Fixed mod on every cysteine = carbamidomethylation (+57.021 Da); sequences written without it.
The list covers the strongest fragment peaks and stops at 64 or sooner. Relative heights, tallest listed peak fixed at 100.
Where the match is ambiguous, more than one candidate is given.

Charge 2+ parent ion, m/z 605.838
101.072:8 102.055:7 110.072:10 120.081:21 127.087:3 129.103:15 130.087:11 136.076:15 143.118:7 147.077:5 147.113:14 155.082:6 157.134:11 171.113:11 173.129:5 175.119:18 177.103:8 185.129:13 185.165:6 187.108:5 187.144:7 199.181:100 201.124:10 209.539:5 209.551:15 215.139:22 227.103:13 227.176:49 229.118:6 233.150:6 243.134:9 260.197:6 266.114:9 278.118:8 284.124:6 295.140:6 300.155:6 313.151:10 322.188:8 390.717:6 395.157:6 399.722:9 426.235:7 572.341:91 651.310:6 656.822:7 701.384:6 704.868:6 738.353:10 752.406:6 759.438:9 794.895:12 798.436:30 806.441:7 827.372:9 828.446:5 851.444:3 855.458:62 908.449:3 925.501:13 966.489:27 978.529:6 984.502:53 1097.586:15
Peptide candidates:
1. ILEGPEPSQLK | 0.99
PTMs: none; Calculated monoisotopic mass: 1209.6605 Da; Matched intensity: 66%; Taxon: Homo sapiens; Order not fixed by the main ion series: P7-Q9
Assigned peaks:
mz,ion
199.181,a2
572.341,y5
855.458,y8
984.502,y9
227.176,b2
798.436,y7
966.489,y9-H2O
215.139,internal LE-CO
129.103,y1-H2O
1097.586,y10
147.113,y1
227.103,internal PE
130.087,y1-NH3
313.151,internal PSQ
266.114,internal EGP-H2O
243.134,internal LE
399.722,y7²⁺
101.072,Q immonium
426.235,internal PSQL
102.055,E immonium
284.124,internal EGP
155.082,internal GP
300.155,internal LEG
701.384,y6
295.140,internal PSQ-H2O
390.717,y7-H2O²⁺
260.197,y2
127.087,internal GP-CO

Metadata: The sample analysed here came from Homo sapiens. The sample: material: stimulated saliva; extract: LysC and trypsin digest; method: nano-LC C18 reversed phase, Q Exactive HF, top12 DDA HCD. Dissociation method: HCD.